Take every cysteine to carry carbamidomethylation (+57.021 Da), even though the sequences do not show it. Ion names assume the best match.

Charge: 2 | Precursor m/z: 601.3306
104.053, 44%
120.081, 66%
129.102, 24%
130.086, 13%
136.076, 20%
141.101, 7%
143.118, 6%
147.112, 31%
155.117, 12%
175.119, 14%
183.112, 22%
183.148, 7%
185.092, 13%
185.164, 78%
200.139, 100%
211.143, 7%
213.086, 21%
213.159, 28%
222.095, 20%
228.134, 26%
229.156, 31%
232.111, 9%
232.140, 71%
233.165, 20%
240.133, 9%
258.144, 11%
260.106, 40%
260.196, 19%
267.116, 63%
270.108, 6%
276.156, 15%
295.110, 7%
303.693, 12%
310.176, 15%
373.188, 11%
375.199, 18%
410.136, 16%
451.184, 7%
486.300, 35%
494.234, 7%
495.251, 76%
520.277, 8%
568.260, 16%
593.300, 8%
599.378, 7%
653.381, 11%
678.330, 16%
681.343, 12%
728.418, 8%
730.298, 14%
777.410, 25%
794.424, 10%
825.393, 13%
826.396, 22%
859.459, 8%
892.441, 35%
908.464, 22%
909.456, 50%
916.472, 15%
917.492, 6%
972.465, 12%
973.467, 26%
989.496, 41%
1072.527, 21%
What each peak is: 147.112 is y(1) +K, 260.196 is y(2) +I, 520.277 is y(4) +ME, 777.410 is y(7) +GSL, 892.441 is y(8) +D, 989.496 is y(9) +P, 495.251 is y(9)++, 213.159 is b(2) +VL, 129.102 is y(1)-H2O, 130.086 is y(1)-NH3, 972.465 is y(9)-NH3, 185.164 is a(2), 240.133 is internal GSL-H2O, 258.144 is internal GSL, 270.108 is internal PDG, 104.053 is Imm-M
Call: VLPDGSLMEIK
Estimated confidence: 99%
Competing matches: none found
Mods: none | Chemical formula: C53H92N12O17S | Calculated mass: 1200.6424 Da | Error: +3.5 ppm | Intensity explained: 31% | Bond coverage: 6 of 10 | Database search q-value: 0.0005 | Neutral mass: 1200.647 Da | Residues the ladder does not order: V1-L2, G5-L7, M8-E9
Probable co-eluting peptide: MYDLIEEYK (2+, m/z 602.28): 295.110 is b(2), 310.176 is y(2), 410.136 is b(3), 568.260 is y(4), 681.343 is y(5), 794.424 is y(6), 909.456 is y(7)

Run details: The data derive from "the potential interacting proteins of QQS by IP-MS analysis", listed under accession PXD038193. Sampled organism(s): Arabidopsis thaliana. Protease used: trypsin. Fragmentation: HCD; instrument: LTQ.